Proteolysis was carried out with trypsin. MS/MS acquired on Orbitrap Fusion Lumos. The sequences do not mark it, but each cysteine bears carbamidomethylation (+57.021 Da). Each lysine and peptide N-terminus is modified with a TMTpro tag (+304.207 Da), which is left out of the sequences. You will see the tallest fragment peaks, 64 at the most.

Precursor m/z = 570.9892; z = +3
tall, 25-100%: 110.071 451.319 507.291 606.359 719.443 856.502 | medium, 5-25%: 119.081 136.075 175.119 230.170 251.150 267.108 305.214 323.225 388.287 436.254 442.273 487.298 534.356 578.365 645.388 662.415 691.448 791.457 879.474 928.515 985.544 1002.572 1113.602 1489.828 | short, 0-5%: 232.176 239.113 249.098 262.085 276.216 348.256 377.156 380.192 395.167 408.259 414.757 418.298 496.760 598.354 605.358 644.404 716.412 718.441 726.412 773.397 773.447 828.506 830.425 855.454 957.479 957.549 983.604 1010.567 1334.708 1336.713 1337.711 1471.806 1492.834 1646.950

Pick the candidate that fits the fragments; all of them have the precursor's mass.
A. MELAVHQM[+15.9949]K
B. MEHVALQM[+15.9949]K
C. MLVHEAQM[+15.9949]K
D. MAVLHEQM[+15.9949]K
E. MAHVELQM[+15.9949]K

D, sequence MAVLHEQM[+15.9949]K. Totals of matched b and y ions: 6 for A, 6 for B, 6 for C, 12 for D and 7 for E.

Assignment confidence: high, 99%
Annotated peaks:
ion	m/z
b3	606.36
b4	719.44
H immonium	110.07
b2	507.29
y1	451.32
b5	856.50
y2-CH4SO	534.36
b6	985.54
y4-CH4SO	791.46
b1	436.25
tag ion	305.21
y3-CH4SO	662.42
y5-CH4SO	928.52
a3	578.37
int. HE	267.11
b7	1113.60
a4	691.45
int. LH	251.15
int. HEQ-H2O	377.16
y2	598.35
a6	957.55
a1	408.26
int. HE-CO	239.11
int. HE-H2O	249.10
y3	726.41
y5++	496.76
int. LHE	380.19
a5	828.51
y4	855.45
int. HEQ	395.17